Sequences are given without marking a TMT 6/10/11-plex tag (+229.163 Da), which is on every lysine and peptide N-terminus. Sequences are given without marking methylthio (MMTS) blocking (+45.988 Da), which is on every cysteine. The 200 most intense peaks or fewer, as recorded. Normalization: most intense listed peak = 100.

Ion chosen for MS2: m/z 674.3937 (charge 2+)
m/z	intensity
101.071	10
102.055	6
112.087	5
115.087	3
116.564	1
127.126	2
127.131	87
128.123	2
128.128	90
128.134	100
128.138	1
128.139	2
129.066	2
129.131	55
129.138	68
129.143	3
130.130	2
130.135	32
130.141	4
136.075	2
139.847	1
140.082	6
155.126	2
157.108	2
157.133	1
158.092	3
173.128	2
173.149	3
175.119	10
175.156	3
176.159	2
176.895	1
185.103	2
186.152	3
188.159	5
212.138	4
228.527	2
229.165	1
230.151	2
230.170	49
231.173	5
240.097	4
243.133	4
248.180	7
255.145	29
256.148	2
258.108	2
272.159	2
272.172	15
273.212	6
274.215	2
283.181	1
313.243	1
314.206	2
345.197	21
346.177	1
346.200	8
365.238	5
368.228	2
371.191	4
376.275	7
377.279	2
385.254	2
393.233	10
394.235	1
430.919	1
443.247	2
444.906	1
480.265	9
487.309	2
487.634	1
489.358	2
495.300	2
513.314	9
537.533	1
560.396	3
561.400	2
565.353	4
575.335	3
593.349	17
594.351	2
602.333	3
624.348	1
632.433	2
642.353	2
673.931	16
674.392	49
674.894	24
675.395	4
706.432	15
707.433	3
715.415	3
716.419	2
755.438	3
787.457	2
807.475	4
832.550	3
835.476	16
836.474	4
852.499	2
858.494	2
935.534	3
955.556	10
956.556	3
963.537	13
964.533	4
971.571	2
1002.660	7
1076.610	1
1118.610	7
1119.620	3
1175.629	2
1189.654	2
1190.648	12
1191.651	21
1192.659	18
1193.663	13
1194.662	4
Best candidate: YSILEQLPR
Match probability: 99%
Formula: C59[13C]4H103N14[15N]O17
Calculated mass: 1346.7761 Da
Mass error: -2.4 ppm
Backbone bonds with an ion: 8 of 8
Source protein: Desmocollin 2 (DSC2, A0A5F9CZD8)
Species: Oryctolagus cuniculus
Residues the ladder does not order: none
Fragment annotation:
* 101.071 = immonium Q
* 102.055 = immonium E
* 112.087 = immonium R-NH3
* 127.126 = reporter ion
* 127.131 = reporter ion
* 128.123 = reporter ion
* 128.128 = reporter ion
* 128.134 = reporter ion
* 128.138 = reporter ion
* 128.139 = reporter ion
* 129.131 = reporter ion
* 129.138 = reporter ion
* 129.143 = reporter ion
* 130.130 = reporter ion
* 130.135 = reporter ion
* 130.141 = reporter ion
* 136.075 = immonium Y
* 157.108 = y1-H2O
* 158.092 = y1-NH3
* 175.119 = y1
* 230.170 = whole tag
* 231.173 = whole tag M+1
* 240.097 = int EQ-H2O
* 243.133 = int LE
* 255.145 = y2-NH3
* 256.148 = y2-NH3 M+1
* 258.108 = int EQ
* 272.172 = y2
* 314.206 = int SIL
* 365.238 = a1
* 368.228 = y3-NH3
* 371.191 = int LEQ
* 385.254 = y3
* 393.233 = b1
* 394.235 = b1 M+1
* 443.247 = int SILE
* 480.265 = b2
* 495.300 = y4-H2O
* 513.314 = y4
* 565.353 = a3
* 575.335 = b3-H2O
* 593.349 = b3
* 594.351 = b3 M+1
* 624.348 = y5-H2O
* 642.353 = y5
* 674.392 = precursor^2
* 674.894 = precursor^2 M+1
* 675.395 = precursor^2 M+2
* 706.432 = b4
* 707.433 = b4 M+1
* 755.438 = y6
* 835.476 = b5
* 836.474 = b5 M+1
* 935.534 = a6
* 955.556 = y8
* 956.556 = y8 M+1
* 963.537 = b6
* 964.533 = b6 M+1
* 1076.610 = b7

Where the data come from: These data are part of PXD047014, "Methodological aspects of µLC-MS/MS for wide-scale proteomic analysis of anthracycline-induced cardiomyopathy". Taxon: Oryctolagus cuniculus. LV myocardium lysed in SDC/urea, TCEP/MMTS, acetone precipitation, Lys-C/trypsin digestion, TMT 10-plex labelling and pooling, high-pH reversed-phase fractionation, microflow (HALO C18, 1 mm) or nanoflow LC on Q Exactive Plus, positive mode MS2. Sample conditions: strain: New Zealand White; material: left ventricular myocardium; tmt channels: daunorubicin-treated and saline control, 3 animals each. Peptides were produced with trypsin as the protease. The spectra were recorded with HCD fragmentation.